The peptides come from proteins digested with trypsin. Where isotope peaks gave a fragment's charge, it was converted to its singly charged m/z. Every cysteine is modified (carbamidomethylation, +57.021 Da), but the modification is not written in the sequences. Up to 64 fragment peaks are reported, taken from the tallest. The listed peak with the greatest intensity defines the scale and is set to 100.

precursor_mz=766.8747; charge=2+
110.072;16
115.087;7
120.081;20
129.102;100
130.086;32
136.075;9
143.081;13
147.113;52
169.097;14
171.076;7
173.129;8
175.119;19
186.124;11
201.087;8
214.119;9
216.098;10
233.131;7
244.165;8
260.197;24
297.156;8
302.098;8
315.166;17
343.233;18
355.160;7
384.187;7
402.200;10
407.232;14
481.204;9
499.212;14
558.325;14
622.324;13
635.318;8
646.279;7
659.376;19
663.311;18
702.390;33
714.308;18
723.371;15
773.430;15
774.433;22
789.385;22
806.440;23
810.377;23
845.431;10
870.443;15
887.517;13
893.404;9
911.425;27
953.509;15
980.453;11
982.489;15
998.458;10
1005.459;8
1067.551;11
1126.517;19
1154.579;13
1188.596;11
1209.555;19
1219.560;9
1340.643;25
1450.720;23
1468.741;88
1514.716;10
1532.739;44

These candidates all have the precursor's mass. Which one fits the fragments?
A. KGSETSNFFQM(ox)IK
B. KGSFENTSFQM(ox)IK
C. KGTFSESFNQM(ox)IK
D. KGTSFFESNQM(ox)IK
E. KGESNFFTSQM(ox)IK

Option E, KGESNFFTSQM(ox)IK. Per candidate, the matched b and y ions number 7 for A, 8 for B, 6 for C, 6 for D and 14 for E.

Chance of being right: 99%
Peaks accounted for: {"F immonium": 120.081, "y1-H2O": 129.102, "y1-NH3": 130.086, "y1": 147.113, "b2-NH3": 169.097, "b2": 186.124, "y2": 260.197, "b3-H2O": 297.156, "b3": 315.166, "y3-CH4SO": 343.233, "b4-H2O": 384.187, "b4": 402.200, "y3": 407.232, "b5-NH3": 499.212, "y5-CH4SO": 558.325, "y5": 622.324, "a6": 635.318, "b6-NH3": 646.279, "y6-CH4SO": 659.376, "b6": 663.311, "y6": 723.371, "y7-CH4SO": 806.440, "b7": 810.377, "y7": 870.443, "b8": 911.425, "y8-CH4SO": 953.509, "b9-H2O": 980.453, "b9": 998.458, "y9-CH4SO": 1067.551, "b10": 1126.517, "y10-CH4SO": 1154.579, "b11-CH4SO": 1209.555, "y12-CH4SO": 1340.643, "prec": 1532.739}